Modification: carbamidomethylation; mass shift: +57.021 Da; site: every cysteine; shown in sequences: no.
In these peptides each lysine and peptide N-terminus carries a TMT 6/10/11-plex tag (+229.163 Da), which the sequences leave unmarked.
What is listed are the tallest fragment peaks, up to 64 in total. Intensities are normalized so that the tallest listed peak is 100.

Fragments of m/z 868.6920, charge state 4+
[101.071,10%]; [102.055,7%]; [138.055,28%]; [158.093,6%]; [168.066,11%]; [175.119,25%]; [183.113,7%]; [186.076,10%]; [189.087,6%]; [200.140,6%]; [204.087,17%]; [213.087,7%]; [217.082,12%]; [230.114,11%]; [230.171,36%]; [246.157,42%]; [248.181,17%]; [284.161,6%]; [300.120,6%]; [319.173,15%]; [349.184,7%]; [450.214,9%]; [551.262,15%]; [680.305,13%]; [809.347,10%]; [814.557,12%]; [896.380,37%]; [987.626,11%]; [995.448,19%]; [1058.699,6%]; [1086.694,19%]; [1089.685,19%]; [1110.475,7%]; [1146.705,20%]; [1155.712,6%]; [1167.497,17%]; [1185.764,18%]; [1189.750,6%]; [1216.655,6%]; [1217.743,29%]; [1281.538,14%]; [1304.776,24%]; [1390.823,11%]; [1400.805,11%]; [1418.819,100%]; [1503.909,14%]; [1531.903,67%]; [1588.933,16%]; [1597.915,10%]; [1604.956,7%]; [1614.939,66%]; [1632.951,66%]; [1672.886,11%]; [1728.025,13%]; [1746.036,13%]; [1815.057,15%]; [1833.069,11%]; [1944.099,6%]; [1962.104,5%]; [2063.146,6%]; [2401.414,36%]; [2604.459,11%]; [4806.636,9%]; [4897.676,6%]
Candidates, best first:
1) NLKFQGASNLTLSETQNGDVSEETMGSR, confident, 99%
Elemental formula: C139[13C]8H241N39[15N]2O53S; Theoretical neutral mass: 3470.7353 Da; Share of listed intensity explained: 71%; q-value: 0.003; Taxon: Homo sapiens; Precursor neutral mass: 3470.739 Da
Marked peaks: 1418.82 is b9, 1531.90 is b10, 1632.95 is b11, 1614.94 is b11-H2O, 896.38 is y8, 230.17 is cleaved tag, 1217.74 is b7, 175.12 is y1, 1304.78 is b8, 1146.71 is b6, 995.45 is y9, 1089.69 is b5, 1167.50 is y11, 551.26 is y5, 1815.06 is b13-H2O, 319.17 is y3, 1503.91 is a10, 1281.54 is y12, 680.31 is y6, 1728.03 is b12-H2O, 1746.04 is b12, 217.08 is int. SE, 814.56 is b3, 1400.81 is b9-H2O, 1390.82 is a9, 230.11 is int. TQ, 1833.07 is b13, 809.35 is y7, 101.07 is Q immonium, 450.21 is y4, 1110.48 is y10, 1604.96 is a11, 102.06 is E immonium, 1944.10 is b14-H2O, 2063.15 is b15, 158.09 is y1-NH3, 189.09 is int. SE-CO, 1189.75 is a7, 1962.10 is b14

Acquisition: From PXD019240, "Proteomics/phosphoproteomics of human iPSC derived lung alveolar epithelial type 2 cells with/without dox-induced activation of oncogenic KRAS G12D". The sample was sourced from Homo sapiens. The enzyme used for digestion was trypsin. MS/MS acquired on Q Exactive HF-X. Peaks come from MaxQuant's processed lists, in which most multiply charged fragments are given as 1+.